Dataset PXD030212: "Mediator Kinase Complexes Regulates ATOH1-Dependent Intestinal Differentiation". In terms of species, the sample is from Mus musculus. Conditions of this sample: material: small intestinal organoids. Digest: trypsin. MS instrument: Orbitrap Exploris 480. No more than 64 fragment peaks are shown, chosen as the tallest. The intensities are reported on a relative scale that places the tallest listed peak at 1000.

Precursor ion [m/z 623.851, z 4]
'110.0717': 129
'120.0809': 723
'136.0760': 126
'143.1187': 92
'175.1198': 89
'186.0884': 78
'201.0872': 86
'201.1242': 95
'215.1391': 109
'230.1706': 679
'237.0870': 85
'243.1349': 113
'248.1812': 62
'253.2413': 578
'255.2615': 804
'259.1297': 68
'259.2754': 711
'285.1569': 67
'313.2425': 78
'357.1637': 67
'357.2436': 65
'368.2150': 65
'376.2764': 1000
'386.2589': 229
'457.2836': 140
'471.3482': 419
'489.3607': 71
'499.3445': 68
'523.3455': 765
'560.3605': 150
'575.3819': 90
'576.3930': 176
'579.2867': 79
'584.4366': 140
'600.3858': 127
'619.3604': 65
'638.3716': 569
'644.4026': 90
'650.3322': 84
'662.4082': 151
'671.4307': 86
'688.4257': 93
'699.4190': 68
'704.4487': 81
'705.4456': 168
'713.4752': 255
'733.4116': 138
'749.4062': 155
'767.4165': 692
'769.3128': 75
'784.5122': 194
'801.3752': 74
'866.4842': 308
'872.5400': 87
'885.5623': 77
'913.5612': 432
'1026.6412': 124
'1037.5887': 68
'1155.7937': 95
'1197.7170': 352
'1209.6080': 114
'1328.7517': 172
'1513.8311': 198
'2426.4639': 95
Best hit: LK(tmt)LEAELGNMQGLVEDFK(tmt) (99%)
Elemental formula: C106[13C]8H188N24[15N]2O33S
Calculated mass: 2491.3762 Da
Order not fixed by the main ion series: L1-K2, G8-N9, Q11-G12
Explained peaks: 120.0809 imm F, 186.0884 internal QG, 201.0872 internal EA, 215.1391 internal LE-CO, 230.1706 tag ion, 243.1349 internal LE, 285.1569 internal LGN, 357.2436 b(4)++, 376.2764 y(1)+, 457.2836 b(6)++, 471.3482 b(2)+, 523.3455 y(2)+, 584.4366 b(3)+, 619.3604 precursor-H2O++++, 638.3716 y(3)+, 671.4307 internal K(tmt)LEA, 713.4752 b(4)+, 749.4062 y(4)-H2O+, 767.4165 y(4)+, 784.5122 b(5)+, 866.4842 y(5)+, 885.5623 a(6)+, 913.5612 b(6)+, 1026.6412 b(7)+, 1197.7170 b(9)+, 1328.7517 b(10)+, 1513.8311 b(12)+